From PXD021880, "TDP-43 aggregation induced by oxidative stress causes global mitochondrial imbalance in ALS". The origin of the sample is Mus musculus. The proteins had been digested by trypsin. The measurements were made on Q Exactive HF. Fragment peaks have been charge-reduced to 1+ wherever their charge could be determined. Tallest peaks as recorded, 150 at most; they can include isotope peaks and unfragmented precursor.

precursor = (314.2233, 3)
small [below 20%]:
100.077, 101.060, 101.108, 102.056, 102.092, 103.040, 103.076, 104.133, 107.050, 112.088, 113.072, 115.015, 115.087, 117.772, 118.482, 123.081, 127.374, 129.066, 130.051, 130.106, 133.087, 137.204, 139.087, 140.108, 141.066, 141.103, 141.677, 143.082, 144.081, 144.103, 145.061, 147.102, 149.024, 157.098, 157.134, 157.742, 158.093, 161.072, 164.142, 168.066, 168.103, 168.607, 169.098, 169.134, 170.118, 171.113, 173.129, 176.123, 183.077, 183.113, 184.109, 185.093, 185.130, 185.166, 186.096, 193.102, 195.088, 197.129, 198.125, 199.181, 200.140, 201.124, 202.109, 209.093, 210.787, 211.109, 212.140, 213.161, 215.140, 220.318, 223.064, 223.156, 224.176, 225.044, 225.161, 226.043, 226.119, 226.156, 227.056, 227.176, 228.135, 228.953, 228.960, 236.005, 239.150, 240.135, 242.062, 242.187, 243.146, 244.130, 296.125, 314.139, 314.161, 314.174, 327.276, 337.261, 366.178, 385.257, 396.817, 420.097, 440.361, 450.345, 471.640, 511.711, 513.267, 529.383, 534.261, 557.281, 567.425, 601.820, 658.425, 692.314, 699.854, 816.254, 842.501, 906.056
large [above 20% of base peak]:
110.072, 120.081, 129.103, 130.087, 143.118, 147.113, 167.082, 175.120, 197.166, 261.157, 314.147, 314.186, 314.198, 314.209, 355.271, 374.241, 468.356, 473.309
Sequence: KLILVLNK [0.99]
Modifications: none | Chemical formula: C45H85N11O10 | Calculated monoisotopic mass: 939.6481 Da | Precursor error: -0.0 ppm | Explained intensity: 39% | Backbone bonds with an ion: 6 of 7 | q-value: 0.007 | From protein: Guanine nucleotide-binding protein-like 3 (Gnl3, Q8CI11) | Residues: 170-177 | Neutral mass: 939.648 Da | Residues the ladder does not order: K1-L2
Fragment assignments:
101.108	a_1
129.103	y_1-H2O
130.087	y_1-NH3
130.106	y_1-H2O isotope
147.113	y_1
169.134	b_3-H2O^2+
224.176	b_2-H2O
225.161	b_2-NH3
242.187	b_2
243.146	y_2-H2O
244.130	y_2-NH3
261.157	y_2
327.276	a_3
337.261	b_3-H2O
355.271	b_3
374.241	y_3
440.361	a_4
450.345	b_4-H2O
468.356	b_4
473.309	y_4
567.425	b_5